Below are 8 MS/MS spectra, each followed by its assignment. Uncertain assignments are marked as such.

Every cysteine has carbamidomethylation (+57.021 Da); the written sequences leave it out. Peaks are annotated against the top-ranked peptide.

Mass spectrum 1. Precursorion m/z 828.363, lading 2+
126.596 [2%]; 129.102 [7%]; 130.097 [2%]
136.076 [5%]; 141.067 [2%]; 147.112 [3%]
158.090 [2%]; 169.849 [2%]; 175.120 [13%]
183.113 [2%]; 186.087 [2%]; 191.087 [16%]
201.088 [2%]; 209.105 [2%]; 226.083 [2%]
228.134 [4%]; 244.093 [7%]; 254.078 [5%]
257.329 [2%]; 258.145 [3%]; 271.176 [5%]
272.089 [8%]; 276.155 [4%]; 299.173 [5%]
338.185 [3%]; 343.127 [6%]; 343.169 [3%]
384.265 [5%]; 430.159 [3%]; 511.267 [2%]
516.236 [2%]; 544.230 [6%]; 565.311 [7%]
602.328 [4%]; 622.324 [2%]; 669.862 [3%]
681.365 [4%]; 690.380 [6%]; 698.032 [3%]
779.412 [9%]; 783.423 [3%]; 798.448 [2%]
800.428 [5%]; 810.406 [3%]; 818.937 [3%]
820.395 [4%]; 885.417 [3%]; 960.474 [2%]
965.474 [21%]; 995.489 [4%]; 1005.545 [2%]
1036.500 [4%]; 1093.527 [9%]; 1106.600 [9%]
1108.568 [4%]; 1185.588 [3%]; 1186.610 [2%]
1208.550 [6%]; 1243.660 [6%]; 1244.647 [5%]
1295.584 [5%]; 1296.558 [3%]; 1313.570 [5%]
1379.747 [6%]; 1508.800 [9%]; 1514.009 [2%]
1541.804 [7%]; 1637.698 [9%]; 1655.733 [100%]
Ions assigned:
mz,ion
175.120,y1 +R
338.185,y2 +Y
565.311,y4 +VQ
779.412,y6 +VD
965.474,y8 +GE
1036.500,y9 +A
1093.527,y10 +G
1208.550,y11 +D
1295.584,y12 +S
158.090,y1-NH3
272.089,b3-H2O
343.127,b4-H2O
430.159,b5-H2O
186.087,internal GAG
244.093,internal DGA
136.076,imm(Y)
Match: DSSASDGAGEVDVQYR (99%)

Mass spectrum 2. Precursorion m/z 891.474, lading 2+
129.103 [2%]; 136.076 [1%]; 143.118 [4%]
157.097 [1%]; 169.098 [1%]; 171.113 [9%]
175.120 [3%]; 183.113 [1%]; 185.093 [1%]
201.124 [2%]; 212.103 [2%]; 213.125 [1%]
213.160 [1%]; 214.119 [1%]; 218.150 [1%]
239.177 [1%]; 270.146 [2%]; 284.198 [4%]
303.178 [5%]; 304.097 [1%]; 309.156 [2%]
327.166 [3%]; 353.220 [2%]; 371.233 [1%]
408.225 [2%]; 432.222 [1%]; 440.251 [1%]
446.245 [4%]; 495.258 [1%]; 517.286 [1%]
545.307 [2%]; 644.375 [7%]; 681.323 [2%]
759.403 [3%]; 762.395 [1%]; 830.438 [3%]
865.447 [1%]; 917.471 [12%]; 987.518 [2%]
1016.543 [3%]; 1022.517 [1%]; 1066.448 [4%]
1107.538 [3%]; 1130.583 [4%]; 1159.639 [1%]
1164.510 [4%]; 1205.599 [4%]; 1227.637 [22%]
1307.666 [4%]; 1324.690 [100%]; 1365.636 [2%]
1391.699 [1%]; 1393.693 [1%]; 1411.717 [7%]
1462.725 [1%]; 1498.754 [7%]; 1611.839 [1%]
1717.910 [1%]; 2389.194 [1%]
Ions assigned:
mz,ion
175.120,y1 +R
303.178,y2 +Q
432.222,y3 +E
545.307,y4 +L
644.375,y5 +V
759.403,y6 +D
830.438,y7 +A
917.471,y8 +S
1016.543,y9 +V
1130.583,y10 +N
1227.637,y11 +P
1324.690,y12 +P
1411.717,y13 +S
1498.754,y14 +S
1611.839,y15 +L
171.113,b2 +AV
284.198,b3 +L
371.233,b4 +S
1307.666,y12-NH3
353.220,b4-H2O
440.251,b5-H2O
143.118,a2
157.097,internal SP-CO
183.113,internal LS-H2O
185.093,internal SP
201.124,internal LS
212.103,internal PN
213.160,internal VL
214.119,internal NV
309.156,internal PPN
408.225,internal PPNV
495.258,internal PPNVS
Match: AVLSSPPNVSADVLEQR (99%)

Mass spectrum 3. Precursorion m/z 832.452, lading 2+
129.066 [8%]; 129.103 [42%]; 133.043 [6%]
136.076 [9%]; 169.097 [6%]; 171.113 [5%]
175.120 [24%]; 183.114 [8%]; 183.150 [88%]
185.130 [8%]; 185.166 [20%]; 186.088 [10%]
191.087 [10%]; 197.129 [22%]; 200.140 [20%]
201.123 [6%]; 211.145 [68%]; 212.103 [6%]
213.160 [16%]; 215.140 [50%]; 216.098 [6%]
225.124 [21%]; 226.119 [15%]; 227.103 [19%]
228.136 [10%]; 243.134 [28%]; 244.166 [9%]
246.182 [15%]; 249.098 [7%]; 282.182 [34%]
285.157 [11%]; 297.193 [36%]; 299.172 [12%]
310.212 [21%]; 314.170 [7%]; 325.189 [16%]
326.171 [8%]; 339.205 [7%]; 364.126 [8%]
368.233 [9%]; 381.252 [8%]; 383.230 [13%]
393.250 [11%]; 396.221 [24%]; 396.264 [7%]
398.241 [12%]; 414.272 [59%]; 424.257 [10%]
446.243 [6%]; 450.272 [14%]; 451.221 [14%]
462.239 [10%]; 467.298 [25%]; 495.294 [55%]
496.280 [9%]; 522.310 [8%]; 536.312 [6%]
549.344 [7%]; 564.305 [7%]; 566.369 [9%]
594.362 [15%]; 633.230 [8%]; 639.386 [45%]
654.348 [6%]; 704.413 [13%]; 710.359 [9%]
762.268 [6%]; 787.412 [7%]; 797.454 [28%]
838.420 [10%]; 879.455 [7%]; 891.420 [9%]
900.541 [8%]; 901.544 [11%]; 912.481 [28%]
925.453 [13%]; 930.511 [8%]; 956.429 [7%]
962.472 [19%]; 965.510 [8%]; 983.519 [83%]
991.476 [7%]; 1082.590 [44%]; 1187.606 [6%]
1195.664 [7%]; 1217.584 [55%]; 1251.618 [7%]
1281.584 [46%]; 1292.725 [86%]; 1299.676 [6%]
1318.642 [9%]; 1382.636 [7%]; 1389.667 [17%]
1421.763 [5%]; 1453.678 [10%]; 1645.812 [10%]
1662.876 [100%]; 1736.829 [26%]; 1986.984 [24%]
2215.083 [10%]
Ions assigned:
mz,ion
246.182,y2 +KV
414.272,y4 +PA
639.386,y6 +PQ
797.454,y8 +GT
912.481,y9 +D
983.519,y10 +A
1082.590,y11 +V
1195.664,y12 +L
1292.725,y13 +P
1421.763,y14 +E
243.134,b2 +EI
396.264,y4-H2O
965.510,y10-H2O
225.124,b2-H2O
451.221,b4-H2O
564.305,b5-H2O
215.140,a2
297.193,internal PAK
310.212,internal PLV
381.252,internal PLVA
496.280,internal PLVAD
Match: EIEPLVADGTPQPAKV (99%)

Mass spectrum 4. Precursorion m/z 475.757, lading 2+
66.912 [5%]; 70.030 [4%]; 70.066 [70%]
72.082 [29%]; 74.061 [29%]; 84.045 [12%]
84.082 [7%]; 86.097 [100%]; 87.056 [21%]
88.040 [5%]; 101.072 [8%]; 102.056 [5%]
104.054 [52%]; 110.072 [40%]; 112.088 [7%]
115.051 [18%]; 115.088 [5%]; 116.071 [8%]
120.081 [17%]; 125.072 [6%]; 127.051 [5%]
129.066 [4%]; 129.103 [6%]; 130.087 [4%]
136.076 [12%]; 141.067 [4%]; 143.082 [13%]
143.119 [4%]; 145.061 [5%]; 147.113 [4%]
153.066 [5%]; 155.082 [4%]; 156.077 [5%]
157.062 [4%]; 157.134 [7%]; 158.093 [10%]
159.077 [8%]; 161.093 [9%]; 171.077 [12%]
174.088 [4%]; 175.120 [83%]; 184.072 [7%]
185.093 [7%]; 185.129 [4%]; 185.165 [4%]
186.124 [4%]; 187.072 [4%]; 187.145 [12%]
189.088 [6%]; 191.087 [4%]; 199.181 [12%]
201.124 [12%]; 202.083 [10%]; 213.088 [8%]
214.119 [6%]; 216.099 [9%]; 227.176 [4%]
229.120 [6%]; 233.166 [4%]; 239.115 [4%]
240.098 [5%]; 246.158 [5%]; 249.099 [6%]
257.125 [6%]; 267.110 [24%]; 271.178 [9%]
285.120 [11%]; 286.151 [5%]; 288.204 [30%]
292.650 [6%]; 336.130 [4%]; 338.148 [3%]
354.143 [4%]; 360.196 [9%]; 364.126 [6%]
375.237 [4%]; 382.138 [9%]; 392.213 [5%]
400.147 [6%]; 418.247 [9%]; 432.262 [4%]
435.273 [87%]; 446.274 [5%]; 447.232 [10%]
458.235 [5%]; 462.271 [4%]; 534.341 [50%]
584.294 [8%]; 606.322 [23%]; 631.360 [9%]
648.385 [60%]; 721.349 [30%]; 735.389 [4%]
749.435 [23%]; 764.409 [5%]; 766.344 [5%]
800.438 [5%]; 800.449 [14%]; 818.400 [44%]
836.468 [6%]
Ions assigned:
mz,ion
175.120,y1 +R
288.204,y2 +I
435.273,y3 +F
534.341,y4 +V
648.385,y5 +N
749.435,y6 +T
836.468,y7 +S
115.051,b2 +GG
202.083,b3 +S
158.093,y1-NH3
271.178,y2-NH3
418.247,y3-NH3
631.360,y5-NH3
184.072,b3-H2O
285.120,b4-H2O
400.147,b5-NH3
87.056,a2
174.088,a3
127.051,internal GS-H2O
145.061,internal GS
161.093,internal ST-CO
171.077,internal ST-H2O
186.124,internal NV-CO
189.088,internal ST
214.119,internal NV
216.099,internal TN
72.082,imm(V)
74.061,imm(T)
86.097,imm(L/I)
112.088,imm(R-NH3)
120.081,imm(F)
Match: GGSTNVFIR (99%)

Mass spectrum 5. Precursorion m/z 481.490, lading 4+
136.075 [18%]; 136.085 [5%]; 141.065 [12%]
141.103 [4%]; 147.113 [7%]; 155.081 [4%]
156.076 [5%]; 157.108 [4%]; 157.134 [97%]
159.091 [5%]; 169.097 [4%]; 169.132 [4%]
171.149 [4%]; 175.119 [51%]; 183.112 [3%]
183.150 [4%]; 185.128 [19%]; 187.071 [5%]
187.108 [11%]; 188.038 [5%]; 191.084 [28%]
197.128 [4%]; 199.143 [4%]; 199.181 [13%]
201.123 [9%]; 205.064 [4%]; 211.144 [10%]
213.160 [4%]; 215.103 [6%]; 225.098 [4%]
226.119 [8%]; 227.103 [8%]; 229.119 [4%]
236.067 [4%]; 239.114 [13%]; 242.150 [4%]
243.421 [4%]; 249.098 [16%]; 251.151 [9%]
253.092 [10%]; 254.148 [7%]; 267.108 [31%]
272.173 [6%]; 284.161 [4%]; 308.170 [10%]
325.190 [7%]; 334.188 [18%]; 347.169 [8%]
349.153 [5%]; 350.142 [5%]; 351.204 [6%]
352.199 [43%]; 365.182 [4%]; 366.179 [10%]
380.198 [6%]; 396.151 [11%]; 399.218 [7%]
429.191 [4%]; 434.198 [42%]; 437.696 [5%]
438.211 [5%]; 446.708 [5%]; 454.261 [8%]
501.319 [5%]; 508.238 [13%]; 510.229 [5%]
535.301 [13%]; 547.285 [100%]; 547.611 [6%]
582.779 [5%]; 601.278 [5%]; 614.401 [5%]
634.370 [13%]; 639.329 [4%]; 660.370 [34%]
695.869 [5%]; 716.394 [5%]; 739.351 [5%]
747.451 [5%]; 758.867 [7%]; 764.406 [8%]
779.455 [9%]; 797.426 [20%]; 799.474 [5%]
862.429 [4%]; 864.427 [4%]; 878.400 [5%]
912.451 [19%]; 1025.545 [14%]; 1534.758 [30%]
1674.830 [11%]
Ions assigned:
mz,ion
175.119,y1 +R
347.169,y3 +GD
434.198,y4 +S
547.285,y5 +L
660.370,y6 +L
797.426,y7 +H
399.218,y7++
912.451,y8 +D
1025.545,y9 +L
695.869,y12++ +DHL
1534.758,y14 +GS
185.128,b2 +AI
242.150,b3 +G
157.108,y1-H2O
758.867,y14-H2O++
1674.830,y16-CH4SO
325.190,b4-CH4SO
157.134,a2
183.112,internal LS-H2O
201.123,internal LS
205.064,internal GM[Oxidation]
225.098,internal DH-CO
229.119,internal LD
251.151,internal HL
253.092,internal DH
366.179,internal DHL
Match: AIGM[Oxidation]GSDHLLDHLLSGDR (99%)

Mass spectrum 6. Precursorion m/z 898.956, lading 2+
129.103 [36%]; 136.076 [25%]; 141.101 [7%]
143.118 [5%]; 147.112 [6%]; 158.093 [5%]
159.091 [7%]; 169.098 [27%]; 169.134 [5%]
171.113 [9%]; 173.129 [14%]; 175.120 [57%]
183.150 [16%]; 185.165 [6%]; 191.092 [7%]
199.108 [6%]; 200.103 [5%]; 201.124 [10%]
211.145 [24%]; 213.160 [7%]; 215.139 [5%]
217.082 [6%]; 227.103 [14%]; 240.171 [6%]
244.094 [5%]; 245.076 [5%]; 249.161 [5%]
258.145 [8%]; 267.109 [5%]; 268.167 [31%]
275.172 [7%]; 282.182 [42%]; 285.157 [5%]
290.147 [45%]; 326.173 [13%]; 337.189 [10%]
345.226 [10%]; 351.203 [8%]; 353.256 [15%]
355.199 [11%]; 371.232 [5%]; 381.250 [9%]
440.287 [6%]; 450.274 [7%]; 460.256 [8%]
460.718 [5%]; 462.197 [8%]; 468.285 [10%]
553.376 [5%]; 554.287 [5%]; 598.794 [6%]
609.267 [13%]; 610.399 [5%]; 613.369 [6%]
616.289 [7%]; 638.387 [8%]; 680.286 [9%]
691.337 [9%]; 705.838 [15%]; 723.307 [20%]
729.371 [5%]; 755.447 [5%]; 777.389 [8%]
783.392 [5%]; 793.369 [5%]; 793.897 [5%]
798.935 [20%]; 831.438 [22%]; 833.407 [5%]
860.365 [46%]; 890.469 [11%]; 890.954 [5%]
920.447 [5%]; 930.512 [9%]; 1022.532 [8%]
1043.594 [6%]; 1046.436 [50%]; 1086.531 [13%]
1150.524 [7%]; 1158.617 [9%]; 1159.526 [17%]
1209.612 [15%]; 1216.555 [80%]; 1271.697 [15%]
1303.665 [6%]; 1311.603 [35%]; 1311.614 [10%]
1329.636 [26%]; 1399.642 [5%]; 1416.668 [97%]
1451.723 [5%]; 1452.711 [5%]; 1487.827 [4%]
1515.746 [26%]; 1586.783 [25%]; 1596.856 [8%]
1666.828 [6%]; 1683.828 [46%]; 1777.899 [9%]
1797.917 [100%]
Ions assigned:
mz,ion
175.120,y1 +R
290.147,y2 +D
462.197,y4 +GD
609.267,y5 +F
723.307,y6 +N
860.365,y7 +H
1046.436,y8 +W
1159.526,y9 +L
1216.555,y10 +G
1329.636,y11 +L
1416.668,y12 +S
1515.746,y13 +V
1586.783,y14 +A
793.897,y14++
1683.828,y15 +P
211.145,b2 +LP
282.182,b3 +A
381.250,b4 +V
468.285,b5 +S
638.387,b7 +LG
158.093,y1-NH3
1311.614,y11-H2O
1399.642,y12-NH3
833.407,y15-H2O++
450.274,b5-H2O
183.150,a2
353.256,a4
440.287,a5
141.101,internal PA-CO
143.118,internal AV-CO
169.098,internal PA
171.113,internal AV
173.129,internal SL-CO
201.124,internal SL
258.145,internal AVS
268.167,internal PAV
355.199,internal PAVS
371.232,internal AVSL
159.091,imm(W)
Match: LPAVSLGLWHNFGDDR (99%)

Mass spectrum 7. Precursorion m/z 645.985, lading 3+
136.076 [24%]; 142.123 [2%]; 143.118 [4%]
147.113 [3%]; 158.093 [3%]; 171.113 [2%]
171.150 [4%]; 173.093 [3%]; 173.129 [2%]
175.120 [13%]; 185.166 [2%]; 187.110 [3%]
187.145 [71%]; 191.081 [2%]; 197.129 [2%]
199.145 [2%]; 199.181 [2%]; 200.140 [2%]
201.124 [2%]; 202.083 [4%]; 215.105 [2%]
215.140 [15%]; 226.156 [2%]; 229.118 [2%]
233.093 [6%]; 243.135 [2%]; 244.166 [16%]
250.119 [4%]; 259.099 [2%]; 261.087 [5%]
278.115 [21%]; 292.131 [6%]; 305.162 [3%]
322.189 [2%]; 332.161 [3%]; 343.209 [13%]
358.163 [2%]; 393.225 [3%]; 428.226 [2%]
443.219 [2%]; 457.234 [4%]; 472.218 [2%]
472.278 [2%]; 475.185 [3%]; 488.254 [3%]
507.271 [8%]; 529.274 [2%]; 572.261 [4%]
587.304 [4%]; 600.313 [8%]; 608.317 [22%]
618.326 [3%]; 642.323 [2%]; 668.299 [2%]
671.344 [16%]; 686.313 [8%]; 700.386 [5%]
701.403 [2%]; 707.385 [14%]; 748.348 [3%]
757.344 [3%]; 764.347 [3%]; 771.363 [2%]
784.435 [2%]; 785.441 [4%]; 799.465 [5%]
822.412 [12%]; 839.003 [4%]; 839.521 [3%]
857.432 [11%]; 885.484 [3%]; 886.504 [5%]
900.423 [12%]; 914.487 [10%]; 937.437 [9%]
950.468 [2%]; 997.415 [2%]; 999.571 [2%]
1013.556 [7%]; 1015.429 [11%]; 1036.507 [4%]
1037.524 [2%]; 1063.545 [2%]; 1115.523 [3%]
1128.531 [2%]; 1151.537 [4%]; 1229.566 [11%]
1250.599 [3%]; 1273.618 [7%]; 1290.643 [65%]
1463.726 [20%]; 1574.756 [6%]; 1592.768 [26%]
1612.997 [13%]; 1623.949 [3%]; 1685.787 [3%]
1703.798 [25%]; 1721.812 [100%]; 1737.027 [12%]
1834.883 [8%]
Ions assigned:
mz,ion
175.120,y1 +R
322.189,y2 +F
393.225,y3 +A
507.271,y4 +N
608.317,y5 +T
707.385,y6 +V
822.412,y7 +D
937.437,y8 +D
1036.507,y9 +V
1151.537,y10 +D
1250.599,y11 +V
1463.726,y13 +GR
1592.768,y14 +E
1721.812,y15 +E
1834.883,y16 +L
215.140,b2 +TL
1229.566,b11
158.093,y1-NH3
305.162,y2-NH3
1574.756,y14-H2O
1703.798,y15-H2O
197.129,b2-H2O
187.145,a2
173.129,internal VT-CO
187.110,internal VD-CO
201.124,internal VT
215.105,internal VD
243.135,internal LE
428.226,internal GRVD
472.218,internal EEGR
Match: TLEEGRVDVDDVTNAFR (99%)

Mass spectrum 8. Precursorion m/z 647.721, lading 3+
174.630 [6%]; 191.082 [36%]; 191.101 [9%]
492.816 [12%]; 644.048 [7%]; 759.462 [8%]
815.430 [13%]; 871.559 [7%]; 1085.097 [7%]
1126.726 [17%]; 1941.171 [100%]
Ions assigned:
mz,ion
492.816,y9++
Match: RLAERM[Oxidation]ALVLQGSLLVR (60%)

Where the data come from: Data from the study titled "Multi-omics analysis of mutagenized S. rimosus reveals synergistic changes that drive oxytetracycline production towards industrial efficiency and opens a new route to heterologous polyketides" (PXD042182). Sample origin: Streptomyces rimosus subsp. rimosus. Protease used: trypsin. Note that the instrument was Q Exactive HF. Fragments with a clear isotope pattern were recalculated as singly charged ions.